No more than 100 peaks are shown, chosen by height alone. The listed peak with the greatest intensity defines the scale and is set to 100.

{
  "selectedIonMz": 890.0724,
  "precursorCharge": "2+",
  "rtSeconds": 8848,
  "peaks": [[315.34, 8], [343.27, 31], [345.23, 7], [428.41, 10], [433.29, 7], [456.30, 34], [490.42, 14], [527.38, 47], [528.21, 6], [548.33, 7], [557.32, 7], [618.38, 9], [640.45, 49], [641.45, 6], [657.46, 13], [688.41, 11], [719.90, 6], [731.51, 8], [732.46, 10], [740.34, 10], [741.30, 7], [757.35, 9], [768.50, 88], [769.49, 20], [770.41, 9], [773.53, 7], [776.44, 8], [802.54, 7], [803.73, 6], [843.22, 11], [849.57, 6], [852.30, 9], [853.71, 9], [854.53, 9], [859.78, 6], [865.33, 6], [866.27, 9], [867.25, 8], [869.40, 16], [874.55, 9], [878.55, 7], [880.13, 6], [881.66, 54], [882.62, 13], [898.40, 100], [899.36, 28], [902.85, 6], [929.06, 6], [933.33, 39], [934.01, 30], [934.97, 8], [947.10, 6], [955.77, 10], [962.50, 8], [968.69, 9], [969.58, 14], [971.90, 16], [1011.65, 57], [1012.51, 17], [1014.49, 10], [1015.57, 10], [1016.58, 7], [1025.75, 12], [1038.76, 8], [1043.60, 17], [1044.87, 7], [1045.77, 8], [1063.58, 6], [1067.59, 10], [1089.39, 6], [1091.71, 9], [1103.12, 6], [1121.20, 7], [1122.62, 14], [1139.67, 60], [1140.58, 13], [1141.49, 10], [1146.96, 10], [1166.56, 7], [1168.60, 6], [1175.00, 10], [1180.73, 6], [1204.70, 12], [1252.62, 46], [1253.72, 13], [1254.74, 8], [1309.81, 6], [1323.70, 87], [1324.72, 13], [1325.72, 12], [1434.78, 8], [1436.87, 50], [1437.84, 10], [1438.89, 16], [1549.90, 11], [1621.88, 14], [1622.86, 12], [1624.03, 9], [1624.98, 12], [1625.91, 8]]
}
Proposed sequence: (+229.16)-LIALQIPLLTEGIR
Probability correct: 0.99
Chemical formula: C80[13C]4H148N19[15N]O21 | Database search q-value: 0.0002 | From protein: Dedicator of cytokinesis protein 5 (Dock5, B2RY04) | Location: 1592-1605 | Species: Mus musculus
Peak identities: y8 (898.40), b5 (768.50), y12 (1323.70), y10 (1139.67), y9 (1011.65), y13 (1436.87), b4 (640.45), b3 (527.38), y11 (1252.62), b2 (456.30), b1 (343.27), y8 iso1 (899.36), b5 iso1 (769.49), y9 iso1 (1012.51), y10-17 (1122.62), y10 iso1 (1140.58), y12 iso1 (1324.72), y11 iso1 (1253.72), b9 (1204.70), y6 (688.41), y13 iso1 (1437.84), a2 (428.41), b8 (1091.71), b11 (1434.78), a1 (315.34), y5-18 (557.32), y3 (345.23), b3 iso1 (528.21), b4 iso1 (641.45)

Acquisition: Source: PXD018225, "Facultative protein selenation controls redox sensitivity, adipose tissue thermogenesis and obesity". The sample comes from Mus musculus. Proteins were subjected to digestion with trypsin. Fragmentation: CID; instrument: LTQ Orbitrap Velos. MS2 resolution: low (0.5 m/z tolerance).